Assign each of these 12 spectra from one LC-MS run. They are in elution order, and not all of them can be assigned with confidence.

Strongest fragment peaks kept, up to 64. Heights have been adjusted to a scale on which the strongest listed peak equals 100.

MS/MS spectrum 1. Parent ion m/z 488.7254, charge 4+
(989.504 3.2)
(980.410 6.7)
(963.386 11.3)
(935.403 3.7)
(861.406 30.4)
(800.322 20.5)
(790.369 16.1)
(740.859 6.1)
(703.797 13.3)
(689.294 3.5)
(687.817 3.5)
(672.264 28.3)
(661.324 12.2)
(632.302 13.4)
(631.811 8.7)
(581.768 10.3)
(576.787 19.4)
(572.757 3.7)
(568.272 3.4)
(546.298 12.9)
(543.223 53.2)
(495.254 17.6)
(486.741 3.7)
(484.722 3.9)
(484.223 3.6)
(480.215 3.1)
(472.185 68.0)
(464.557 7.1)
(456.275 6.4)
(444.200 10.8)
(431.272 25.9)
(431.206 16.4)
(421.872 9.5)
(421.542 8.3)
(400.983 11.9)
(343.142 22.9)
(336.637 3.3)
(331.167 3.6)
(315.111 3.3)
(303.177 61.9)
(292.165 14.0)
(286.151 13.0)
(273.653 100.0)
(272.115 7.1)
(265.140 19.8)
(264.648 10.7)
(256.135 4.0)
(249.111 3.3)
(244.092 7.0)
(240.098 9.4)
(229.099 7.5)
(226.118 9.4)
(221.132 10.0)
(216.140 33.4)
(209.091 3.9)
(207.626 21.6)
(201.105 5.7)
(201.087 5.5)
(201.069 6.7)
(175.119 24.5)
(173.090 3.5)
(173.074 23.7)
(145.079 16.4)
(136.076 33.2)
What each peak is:
y1	175.119
y2	303.177
y3	431.272
y3++	216.140
y4	546.298
y4++	273.653
y5	661.324
y5++	331.167
y6	790.369
y7	861.406
y7++	431.206
y8	989.504
y8++	495.254
y9++	576.787
y12++	740.859
b4	472.185
b5	543.223
b6	672.264
b7	800.322
b8	963.386
b10++	581.768
b12++	703.797
y2-NH3	286.151
y3-NH3++	207.626
y4-H2O++	264.648
y4-NH3++	265.140
y8-NH3++	486.741
y9-NH3++	568.272
y10-H2O++	631.811
y10-NH3++	632.302
b2-H2O	229.099
b3-H2O	343.142
b10-H2O++	572.757
prec-H2O++++	484.223
AE-CO internal	173.090
AE internal	201.087
YK internal	292.165
imm(Y)	136.076
Proposed peptide: M(+15.99)VNE(-18.01)AEQYKAEDDKQR
Certainty: low
Alternatives: n/a
Measured neutral mass: 1950.872 Da

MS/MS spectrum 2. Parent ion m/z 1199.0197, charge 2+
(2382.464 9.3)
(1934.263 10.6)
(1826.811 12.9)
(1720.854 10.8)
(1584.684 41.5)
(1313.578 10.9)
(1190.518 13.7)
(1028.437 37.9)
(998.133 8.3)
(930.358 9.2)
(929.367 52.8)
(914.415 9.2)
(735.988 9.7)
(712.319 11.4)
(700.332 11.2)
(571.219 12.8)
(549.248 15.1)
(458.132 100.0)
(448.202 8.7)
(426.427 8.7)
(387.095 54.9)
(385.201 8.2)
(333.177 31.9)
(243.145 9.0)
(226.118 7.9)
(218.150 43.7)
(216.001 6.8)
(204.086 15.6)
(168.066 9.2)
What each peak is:
y2	218.150
y3	333.177
y4	448.202
y5	549.248
y6	712.319
y8	929.367
y9	1028.437
y12	1313.578
y15	1584.684
y17	1826.811
b3	387.095
b4	458.132
b5	571.219
prec-NH3++	1190.518
NK internal	243.145
Proposed peptide: C(+57.02)N(-17.03)EAINKGDVDAVVGC(+57.02)YTDDAK
Certainty: moderate
Alternatives: n/a
Measured neutral mass: 2396.025 Da

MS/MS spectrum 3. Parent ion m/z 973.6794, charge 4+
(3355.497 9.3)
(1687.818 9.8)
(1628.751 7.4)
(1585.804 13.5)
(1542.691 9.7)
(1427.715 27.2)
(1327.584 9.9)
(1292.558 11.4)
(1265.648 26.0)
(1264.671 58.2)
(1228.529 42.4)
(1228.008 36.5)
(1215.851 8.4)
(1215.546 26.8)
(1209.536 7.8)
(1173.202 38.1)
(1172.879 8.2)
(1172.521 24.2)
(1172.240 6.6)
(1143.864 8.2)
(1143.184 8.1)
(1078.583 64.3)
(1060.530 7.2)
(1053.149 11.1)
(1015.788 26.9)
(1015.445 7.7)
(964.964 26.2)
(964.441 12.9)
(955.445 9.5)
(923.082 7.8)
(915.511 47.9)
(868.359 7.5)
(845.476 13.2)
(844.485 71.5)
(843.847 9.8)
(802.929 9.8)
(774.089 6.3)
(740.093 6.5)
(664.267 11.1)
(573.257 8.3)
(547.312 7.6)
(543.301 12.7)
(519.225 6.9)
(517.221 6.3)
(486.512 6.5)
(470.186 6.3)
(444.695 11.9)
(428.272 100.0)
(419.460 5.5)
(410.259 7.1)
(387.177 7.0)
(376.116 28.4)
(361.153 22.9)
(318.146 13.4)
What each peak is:
y3	428.272
y4	543.301
y6++	387.177
y7++	444.695
y14++	843.847
y21++	1228.008
y23++	1327.584
y24+++	923.082
y30+++	1143.184
b3	376.116
y3-H2O	410.259
Proposed peptide: DMESGDVIFEIAKPDNAEEIPQETNNDDDDDPRR selected as M+2
Certainty: high
Alternatives: n/a
Calculated mass: 3888.6868 Da
Cleavages seen: 10 of 33
Protein match: GMP phosphodiesterase delta subunit domain-containing protein (TRIADDRAFT_27980, B3S1X7)
Location: 72-105
Measured neutral mass: 3890.688 Da (M+2 peak)
Residues the ladder does not order: D1-E3, G5-E10, A12-K13, P14-I20, P21-D27, P32-R34

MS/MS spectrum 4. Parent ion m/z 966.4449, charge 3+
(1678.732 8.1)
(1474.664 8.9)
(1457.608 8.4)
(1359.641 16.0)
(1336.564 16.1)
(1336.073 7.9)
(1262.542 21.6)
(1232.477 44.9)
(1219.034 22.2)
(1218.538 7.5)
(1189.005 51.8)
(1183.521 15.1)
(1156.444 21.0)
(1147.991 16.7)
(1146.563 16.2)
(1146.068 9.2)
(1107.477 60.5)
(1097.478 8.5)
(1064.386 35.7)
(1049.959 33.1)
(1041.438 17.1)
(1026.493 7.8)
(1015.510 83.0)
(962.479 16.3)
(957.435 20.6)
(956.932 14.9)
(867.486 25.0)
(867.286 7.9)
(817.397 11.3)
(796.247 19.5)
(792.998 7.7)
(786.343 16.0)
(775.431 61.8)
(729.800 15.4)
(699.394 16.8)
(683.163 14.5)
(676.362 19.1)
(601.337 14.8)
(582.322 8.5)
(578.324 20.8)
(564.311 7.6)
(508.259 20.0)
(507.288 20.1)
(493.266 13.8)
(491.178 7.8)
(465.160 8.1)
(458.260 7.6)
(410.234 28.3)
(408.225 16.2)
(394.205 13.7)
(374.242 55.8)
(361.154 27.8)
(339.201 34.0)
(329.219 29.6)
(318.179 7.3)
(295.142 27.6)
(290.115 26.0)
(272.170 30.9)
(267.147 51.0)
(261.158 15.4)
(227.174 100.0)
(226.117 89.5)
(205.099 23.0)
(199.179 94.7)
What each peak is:
y2	272.170
y6	601.337
y10	1015.510
y10++	508.259
y13	1359.641
y14	1474.664
y18++	956.932
y20++	1049.959
y21++	1107.477
y22++	1189.005
y23++	1262.542
y24++	1336.073
b2	227.174
b3	374.242
a2	199.179
LFF internal	408.225
YN(+0.98)GE internal	465.160
y18++ 13C	957.435
y24++ 13C	1336.564
Proposed peptide: LLFFYN(+0.98)GEYAGFDESQPTSESGGKPR
Certainty: high
Alternatives: n/a
Calculated mass: 2896.3192 Da
Precursor mass error: -2.2 ppm
Cleavages seen: 11 of 25
Protein match: Phosphoserine phosphatase (TRIADDRAFT_49601, B3RK08)
Location: 135-160
Measured neutral mass: 2896.313 Da
Residues the ladder does not order: G7-E8, Y9-F12, E14-Q16, P17-E20, S21-K24, P25-R26

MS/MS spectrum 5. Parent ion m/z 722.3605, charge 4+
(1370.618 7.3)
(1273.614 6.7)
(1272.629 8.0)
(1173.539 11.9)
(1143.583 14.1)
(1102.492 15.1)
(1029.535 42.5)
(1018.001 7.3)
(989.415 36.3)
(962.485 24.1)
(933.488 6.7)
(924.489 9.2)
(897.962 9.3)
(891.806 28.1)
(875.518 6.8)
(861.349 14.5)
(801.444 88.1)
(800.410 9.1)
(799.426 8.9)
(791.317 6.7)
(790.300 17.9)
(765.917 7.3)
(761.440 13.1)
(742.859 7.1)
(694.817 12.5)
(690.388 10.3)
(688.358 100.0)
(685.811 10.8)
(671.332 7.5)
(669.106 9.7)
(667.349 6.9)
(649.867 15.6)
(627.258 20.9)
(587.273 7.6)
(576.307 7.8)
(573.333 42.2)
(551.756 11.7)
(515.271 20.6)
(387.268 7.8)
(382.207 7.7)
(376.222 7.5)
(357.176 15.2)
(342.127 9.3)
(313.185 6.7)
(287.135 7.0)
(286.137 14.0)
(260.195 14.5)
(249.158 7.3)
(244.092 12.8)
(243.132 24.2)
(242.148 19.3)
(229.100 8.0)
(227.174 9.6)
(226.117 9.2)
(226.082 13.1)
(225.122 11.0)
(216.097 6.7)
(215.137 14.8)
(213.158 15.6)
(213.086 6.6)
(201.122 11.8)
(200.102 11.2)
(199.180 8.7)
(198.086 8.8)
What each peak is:
y3	387.268
y5	573.333
y6	688.358
y7	801.444
y9	1029.535
y9++	515.271
y10	1143.583
y11	1272.629
b3	286.137
b6	627.258
b8	861.349
b9	989.415
b10	1102.492
b11	1173.539
y6-NH3	671.332
b13-H2O	1370.618
QS-H2O internal	198.086
II-CO internal	199.180
AQ internal	200.102
SI internal	201.122
DP internal	213.086
VI internal	213.158
IE-CO internal	215.137
QS internal	216.097
IE-H2O internal	225.122
EN-H2O internal	226.082
II internal	227.174
PM internal	229.100
QL internal	242.148
IE internal	243.132
EN internal	244.092
AQS internal	287.135
AQL internal	313.185
PDE internal	342.127
IEN internal	357.176
Proposed peptide: LGDPDEYAQLAQSIIENPMLN(+0.98)GEVIR
Certainty: very high
Alternatives: n/a
Calculated mass: 2885.4117 Da
Precursor mass error: +0.4 ppm
Cleavages seen: 13 of 25
Protein match: 3-hydroxyacyl-CoA dehydrogenase type-2 (TRIADDRAFT_22420, B3RSU4)
Location: 227-252
Measured neutral mass: 2885.413 Da
Residues the ladder does not order: L1-D3, P4-E6, Y7-A8, Q12-I15, P18-M19, G22-E23, V24-R26

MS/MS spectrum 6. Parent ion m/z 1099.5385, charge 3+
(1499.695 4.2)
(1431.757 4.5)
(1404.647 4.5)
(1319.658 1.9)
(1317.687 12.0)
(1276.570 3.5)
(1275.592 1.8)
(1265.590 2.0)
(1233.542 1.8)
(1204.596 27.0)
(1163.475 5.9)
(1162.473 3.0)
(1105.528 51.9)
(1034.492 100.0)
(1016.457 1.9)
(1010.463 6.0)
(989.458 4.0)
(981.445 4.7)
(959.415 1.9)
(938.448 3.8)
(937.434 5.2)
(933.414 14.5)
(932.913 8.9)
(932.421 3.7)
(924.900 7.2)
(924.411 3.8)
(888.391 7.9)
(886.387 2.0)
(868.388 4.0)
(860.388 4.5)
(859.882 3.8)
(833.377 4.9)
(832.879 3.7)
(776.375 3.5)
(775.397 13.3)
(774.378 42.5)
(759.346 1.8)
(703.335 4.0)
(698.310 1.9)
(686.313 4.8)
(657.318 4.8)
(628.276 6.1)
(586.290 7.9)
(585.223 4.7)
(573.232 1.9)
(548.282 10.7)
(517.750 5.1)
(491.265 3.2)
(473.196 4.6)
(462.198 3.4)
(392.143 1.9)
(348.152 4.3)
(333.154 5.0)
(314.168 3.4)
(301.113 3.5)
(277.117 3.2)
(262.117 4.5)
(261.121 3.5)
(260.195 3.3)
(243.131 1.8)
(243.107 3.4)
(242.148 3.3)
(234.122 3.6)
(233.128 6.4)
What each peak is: no assignments
Proposed peptide: no peptide assigned
Measured neutral mass: 3295.594 Da

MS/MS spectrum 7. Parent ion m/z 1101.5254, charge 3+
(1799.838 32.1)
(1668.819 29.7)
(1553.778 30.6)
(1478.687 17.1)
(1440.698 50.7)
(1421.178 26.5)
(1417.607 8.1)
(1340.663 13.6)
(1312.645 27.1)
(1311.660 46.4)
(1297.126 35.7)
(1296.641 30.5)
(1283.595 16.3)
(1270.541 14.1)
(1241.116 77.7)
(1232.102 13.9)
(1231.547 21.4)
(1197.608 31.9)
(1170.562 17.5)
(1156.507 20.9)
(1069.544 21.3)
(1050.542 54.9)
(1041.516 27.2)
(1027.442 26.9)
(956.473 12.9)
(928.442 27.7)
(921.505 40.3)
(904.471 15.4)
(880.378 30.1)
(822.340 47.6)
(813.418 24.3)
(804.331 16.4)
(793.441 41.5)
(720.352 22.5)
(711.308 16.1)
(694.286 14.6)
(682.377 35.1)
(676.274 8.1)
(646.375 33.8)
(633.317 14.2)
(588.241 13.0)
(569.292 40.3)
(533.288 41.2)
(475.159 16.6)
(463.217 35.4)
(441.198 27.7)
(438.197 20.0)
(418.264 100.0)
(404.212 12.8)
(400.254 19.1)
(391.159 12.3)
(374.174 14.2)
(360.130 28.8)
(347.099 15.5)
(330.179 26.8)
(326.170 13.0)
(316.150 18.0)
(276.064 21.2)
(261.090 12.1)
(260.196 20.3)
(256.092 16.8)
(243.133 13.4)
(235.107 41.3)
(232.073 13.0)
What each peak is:
y2	260.196
y4	418.264
y5	533.288
y6	646.375
y7	793.441
y8	921.505
y9	1050.542
y10	1197.608
y11	1311.660
y12	1440.698
y13	1553.778
y14	1668.819
y15	1799.838
y21++	1241.116
y23++	1340.663
b2	235.107
b4	463.217
b6	694.286
b7	822.340
y4-H2O	400.254
y8-NH3	904.471
y21-H2O++	1232.102
y22-NH3++	1296.641
b3-H2O	330.179
b6-H2O	676.274
b7-H2O	804.331
C(+57.02)A internal	232.073
IE internal	243.133
DC(+57.02) internal	276.064
SLD internal	316.150
PVE internal	326.170
DC(+57.02)A internal	347.099
C(+57.02)AQ internal	360.130
ENF internal	391.159
PVED internal	441.198
DC(+57.02)AQ internal	475.159
PVEDK internal	569.292
PVEDKI internal	682.377
Proposed peptide: FSLDC(+57.02)AQPVEDKIMDIENFEQFLN(+0.98)GTIK
Certainty: very high
Alternatives: n/a
Calculated mass: 3301.5523 Da
Precursor mass error: +0.6 ppm
Cleavages seen: 18 of 27
Protein match: Large ribosomal subunit protein eL22 (TRIADDRAFT_18459, B3RI65)
Location: 9-36
Measured neutral mass: 3301.554 Da
Residues the ladder does not order: F1-S2, L3-D4, P8-I13, G25-T26, I27-K28

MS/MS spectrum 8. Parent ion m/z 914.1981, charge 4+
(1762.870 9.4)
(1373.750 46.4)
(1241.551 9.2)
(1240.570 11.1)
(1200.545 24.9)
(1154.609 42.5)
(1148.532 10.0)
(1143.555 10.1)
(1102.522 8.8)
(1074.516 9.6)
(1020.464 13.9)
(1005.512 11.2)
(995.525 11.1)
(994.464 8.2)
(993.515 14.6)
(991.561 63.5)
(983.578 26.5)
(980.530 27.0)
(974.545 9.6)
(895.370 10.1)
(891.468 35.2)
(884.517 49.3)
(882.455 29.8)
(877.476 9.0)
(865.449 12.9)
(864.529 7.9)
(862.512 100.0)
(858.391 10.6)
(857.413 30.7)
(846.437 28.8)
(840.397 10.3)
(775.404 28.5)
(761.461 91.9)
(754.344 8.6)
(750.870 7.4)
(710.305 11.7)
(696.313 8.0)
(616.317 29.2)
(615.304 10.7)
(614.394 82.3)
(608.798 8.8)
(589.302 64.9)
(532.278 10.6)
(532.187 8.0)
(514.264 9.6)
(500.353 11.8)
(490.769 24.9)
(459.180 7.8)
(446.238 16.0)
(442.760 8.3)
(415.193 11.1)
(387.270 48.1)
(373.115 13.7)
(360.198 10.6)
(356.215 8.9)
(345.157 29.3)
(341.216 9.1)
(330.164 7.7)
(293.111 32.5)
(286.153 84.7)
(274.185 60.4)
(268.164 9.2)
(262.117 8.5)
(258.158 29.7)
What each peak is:
y2	274.185
y3	387.270
y4	500.353
y5	614.394
y6	761.461
y7	862.512
y8	991.561
y9	1154.609
y15	1762.870
b2	286.153
b4	514.264
b5	615.304
b7	857.413
b8	1020.464
b9	1148.532
b7-NH3	840.397
b22-H2O++	1240.570
a2	258.158
FN internal	262.117
YE internal	293.111
LDT internal	330.164
NLL internal	341.216
WLD internal	415.193
DTNQ internal	459.180
Proposed peptide: VWLDTNQYQQDIANTVHGAEDVYETFNLLVR selected as M+2
Certainty: high
Alternatives: VWLDTNQYQQDIAN(+0.98)TVHGAEDVYETFNLLVR selected as M+1 (very low)
Either deamidation, or the instrument picked a heavier isotope.
Calculated mass: 3650.7641 Da
Cleavages seen: 15 of 30
Protein match: RNA helicase aquarius (TRIADDRAFT_30088, B3S6F3)
Location: 614-644
Measured neutral mass: 3652.763 Da (M+2 peak)
Residues the ladder does not order: V1-W2, L3-D4, N6-Q7, Q10-V16, H17-V22, V30-R31

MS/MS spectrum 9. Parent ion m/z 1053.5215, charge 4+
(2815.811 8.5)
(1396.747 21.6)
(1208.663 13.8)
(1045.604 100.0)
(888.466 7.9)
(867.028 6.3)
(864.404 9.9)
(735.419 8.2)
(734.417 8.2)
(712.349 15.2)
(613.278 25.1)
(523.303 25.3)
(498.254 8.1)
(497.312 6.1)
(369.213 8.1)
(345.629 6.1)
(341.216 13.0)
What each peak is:
y6	734.417
y9	1045.604
y9++	523.303
y10	1208.663
y12	1396.747
b3	341.216
b5	497.312
b8	888.466
PTGL internal	369.213
PTGLE internal	498.254
PTGLED internal	613.278
y6 13C	735.419
Proposed peptide: NLIGVDYIGMGADYDGVSYVPTGLEDVSTYPTLFAELVR selected as M+1
Certainty: low
Alternatives: n/a
Measured neutral mass: 4210.057 Da (M+1 peak)

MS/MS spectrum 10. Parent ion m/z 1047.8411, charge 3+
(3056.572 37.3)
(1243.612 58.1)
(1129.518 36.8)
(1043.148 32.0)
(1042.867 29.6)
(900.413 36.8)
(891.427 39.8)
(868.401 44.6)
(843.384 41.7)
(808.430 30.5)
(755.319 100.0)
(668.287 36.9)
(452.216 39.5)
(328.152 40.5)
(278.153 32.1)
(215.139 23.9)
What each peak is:
y2	278.153
y4	452.216
y6	668.287
y7	755.319
y8	868.401
y10	1129.518
b7	843.384
Proposed peptide: GLHFMQEDSPTEIAELVINFLSSESSKM selected as M+2
Certainty: high
Alternatives: n/a
Calculated mass: 3138.4890 Da
Cleavages seen: 7 of 27
Protein match: AB hydrolase-1 domain-containing protein (TRIADDRAFT_64295, B3S950)
Location: 280-307
Measured neutral mass: 3140.501 Da (M+2 peak)
Residues the ladder does not order: G1-E7, D8-I18, N19-F20, S23-E24, K27-M28

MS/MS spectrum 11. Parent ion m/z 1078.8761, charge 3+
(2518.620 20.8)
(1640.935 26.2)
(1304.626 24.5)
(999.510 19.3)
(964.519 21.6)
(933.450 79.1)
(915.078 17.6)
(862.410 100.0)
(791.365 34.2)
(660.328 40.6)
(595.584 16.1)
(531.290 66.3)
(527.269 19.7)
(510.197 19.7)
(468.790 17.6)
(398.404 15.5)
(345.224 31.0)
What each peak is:
y3	345.224
y5	531.290
y6	660.328
y7	791.365
y8	862.410
y9	933.450
y12	1304.626
b4	510.197
Proposed peptide: C(+57.02)TTFVQLLLQVADLAQQEEIAAMEADAVR selected as M+1
Certainty: moderate
Alternatives: n/a
Measured neutral mass: 3233.606 Da (M+1 peak)

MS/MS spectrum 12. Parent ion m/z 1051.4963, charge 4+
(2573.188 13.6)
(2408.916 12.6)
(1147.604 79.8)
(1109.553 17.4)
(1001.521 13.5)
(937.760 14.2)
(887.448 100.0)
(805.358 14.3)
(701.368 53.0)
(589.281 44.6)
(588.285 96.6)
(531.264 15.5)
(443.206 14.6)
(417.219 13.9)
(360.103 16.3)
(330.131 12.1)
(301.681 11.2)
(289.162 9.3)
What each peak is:
y2	289.162
y4	417.219
y5	531.264
y6	588.285
y7	701.368
y8	887.448
y10	1147.604
b3	330.131
b4	443.206
EDD internal	360.103
Proposed peptide: AEEITNFDQEDLIEDDVMILDTYN(+0.98)QVFIWIGNGANR selected as M+1
Certainty: very low
Alternatives: AEEITNFDQEDLIEDDVMILDTYNQVFIWIGNGANR selected as M+2 (very low); AEEITN(+0.98)FDQEDLIEDDVMILDTYNQVFIWIGNGANR selected as M+1 (very low); AEEITNFDQEDLIEDDVMILDTYNQ(+0.98)VFIWIGNGANR selected as M+1 (very low)
Either deamidation, or the instrument picked a heavier isotope.
Protein match: HP domain-containing protein (TRIADDRAFT_54421, B3RRZ6)
Location: 656-691
Measured neutral mass: 4201.956 Da (M+1 peak)

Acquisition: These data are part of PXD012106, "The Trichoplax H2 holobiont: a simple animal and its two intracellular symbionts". The material is from Trichoplax sp. H2. Sample details: material: whole animals. Peptides were produced with trypsin as the protease. The measurements used Q Exactive as the mass spectrometer and HCD for fragmentation.